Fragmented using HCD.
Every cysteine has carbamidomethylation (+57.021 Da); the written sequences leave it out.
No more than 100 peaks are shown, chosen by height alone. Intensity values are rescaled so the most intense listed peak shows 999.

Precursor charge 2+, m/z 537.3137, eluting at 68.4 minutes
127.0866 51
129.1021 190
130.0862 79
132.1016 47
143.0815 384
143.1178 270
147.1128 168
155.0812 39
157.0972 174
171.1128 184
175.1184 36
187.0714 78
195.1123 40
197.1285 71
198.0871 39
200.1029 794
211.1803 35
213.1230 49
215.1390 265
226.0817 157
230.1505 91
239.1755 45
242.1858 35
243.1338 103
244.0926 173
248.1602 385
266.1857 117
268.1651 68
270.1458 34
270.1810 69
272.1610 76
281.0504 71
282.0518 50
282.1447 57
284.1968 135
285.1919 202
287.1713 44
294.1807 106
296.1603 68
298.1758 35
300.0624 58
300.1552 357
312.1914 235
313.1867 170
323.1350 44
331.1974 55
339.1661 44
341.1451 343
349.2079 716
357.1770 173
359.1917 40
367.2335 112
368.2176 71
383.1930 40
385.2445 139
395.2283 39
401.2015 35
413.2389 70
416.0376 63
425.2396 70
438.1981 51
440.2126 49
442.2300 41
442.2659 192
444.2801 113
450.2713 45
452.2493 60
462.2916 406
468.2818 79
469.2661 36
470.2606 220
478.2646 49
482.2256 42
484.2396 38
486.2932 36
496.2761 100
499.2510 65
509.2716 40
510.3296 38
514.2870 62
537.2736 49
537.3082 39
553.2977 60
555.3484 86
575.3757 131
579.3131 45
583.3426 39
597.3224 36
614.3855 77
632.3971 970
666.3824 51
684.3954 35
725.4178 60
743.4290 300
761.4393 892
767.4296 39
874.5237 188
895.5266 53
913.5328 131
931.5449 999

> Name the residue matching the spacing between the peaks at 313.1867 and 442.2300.
Gap of 129.0433 observed, consistent with residue mass 129.0426 for glutamate (E).

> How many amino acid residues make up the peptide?
It has 10 residues.

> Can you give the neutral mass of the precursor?
1072.613 Da, i.e. (m/z − 1.00728) × 2.

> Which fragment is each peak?
| m/z | ion |
|---|---|
| 147.1128 | y1 +K |
| 248.1602 | y2 +T |
| 349.2079 | y3 +T |
| 462.2916 | y4 +L |
| 575.3757 | y5 +L |
| 632.3971 | y6 +G |
| 761.4393 | y7 +E |
| 874.5237 | y8 +L |
| 931.5449 | y9 +G |
| 143.0815 | b1 +(carb)-V |
| 200.1029 | b2 +G |
| 313.1867 | b3 +L |
| 442.2300 | b4 +E |
| 499.2510 | b5 +G |
| 725.4178 | b7 +LL |
| 129.1021 | y1-H2O |
| 130.0862 | y1-NH3 |
| 230.1505 | y2-H2O |
| 331.1974 | y3-H2O |
| 444.2801 | y4-H2O |
| 614.3855 | y6-H2O |
| 743.4290 | y7-H2O |
| 913.5328 | y9-H2O |
| 285.1919 | a3 |
| 143.1178 | internal GL-CO |
| 171.1128 | internal GL |
| 187.0714 | internal EG |
| 197.1285 | internal LT-H2O |
| 215.1390 | internal LT |
| 243.1338 | internal LE |
| 282.1447 | internal GLE-H2O |
| 284.1968 | internal GLL |
| 300.1552 | internal GLE |
| 357.1770 | internal GLEG |
| 385.2445 | internal GLLT |
| 413.2389 | internal LEGL |

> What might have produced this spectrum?
(carb)-VGLEGLLTTK
ID confidence: 99%

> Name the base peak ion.
What appears at m/z 931.5449 is y9, namely the last 9 residues (GLEGLLTTK), charge 1+.